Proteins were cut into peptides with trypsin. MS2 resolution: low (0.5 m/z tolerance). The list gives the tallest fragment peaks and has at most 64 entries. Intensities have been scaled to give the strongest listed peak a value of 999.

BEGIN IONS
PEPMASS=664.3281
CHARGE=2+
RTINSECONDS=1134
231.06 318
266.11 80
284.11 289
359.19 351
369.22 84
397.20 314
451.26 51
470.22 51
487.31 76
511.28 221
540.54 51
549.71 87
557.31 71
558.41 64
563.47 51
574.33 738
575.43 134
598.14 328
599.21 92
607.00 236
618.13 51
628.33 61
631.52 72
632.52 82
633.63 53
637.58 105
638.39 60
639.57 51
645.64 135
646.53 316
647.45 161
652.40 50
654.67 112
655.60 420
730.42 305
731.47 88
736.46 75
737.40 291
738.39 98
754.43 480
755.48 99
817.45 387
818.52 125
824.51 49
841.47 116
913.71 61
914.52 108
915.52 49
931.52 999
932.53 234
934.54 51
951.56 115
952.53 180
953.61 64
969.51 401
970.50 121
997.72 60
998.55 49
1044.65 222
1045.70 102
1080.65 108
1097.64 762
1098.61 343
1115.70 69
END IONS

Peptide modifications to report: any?
The answer is no.

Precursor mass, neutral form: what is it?
First m/z − 1.00728, then × 2: 1326.642 Da.

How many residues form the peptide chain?
13 residues long.

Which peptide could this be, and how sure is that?
DPALNSGVSQKPD
How sure: 0.99
Lower-ranked matches: none

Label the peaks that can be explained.
* 231.06 = y2
* 266.11 = b3-H2O
* 284.11 = b3
* 359.19 = y3
* 369.22 = a4
* 397.20 = b4
* 470.22 = y4-NH3
* 487.31 = y4
* 511.28 = b5
* 557.31 = y5-NH3
* 574.33 = y5
* 575.43 = y5 13C
* 607.00 = y12(2+)
* 655.60 = prec-H2O(2+)
* 730.42 = y7
* 731.47 = y7 13C
* 736.46 = b8-H2O
* 737.40 = b8-NH3
* 738.39 = b8-NH3 13C
* 754.43 = b8
* 755.48 = b8 13C
* 817.45 = y8
* 818.52 = y8 13C
* 824.51 = b9-NH3
* 841.47 = b9
* 914.52 = y9-NH3
* 915.52 = y9-NH3 13C
* 931.52 = y9
* 932.53 = y9 13C
* 951.56 = b10-H2O
* 952.53 = b10-NH3
* 953.61 = b10-NH3 13C
* 969.51 = b10
* 970.50 = b10 13C
* 1044.65 = y10
* 1045.70 = y10 13C
* 1080.65 = b11-NH3
* 1097.64 = b11
* 1098.61 = b11 13C
* 1115.70 = y11

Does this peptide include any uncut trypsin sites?
No, none.

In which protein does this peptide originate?
DNA topoisomerase 2-alpha (TOP2A, P11388), residues 1444 to 1456.

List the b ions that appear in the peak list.
b3, b4, b5, b8, b9, b10 and b11.

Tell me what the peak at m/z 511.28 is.
Identity of m/z 511.28: b5 - the first 5 residues (DPALN), charge 1+.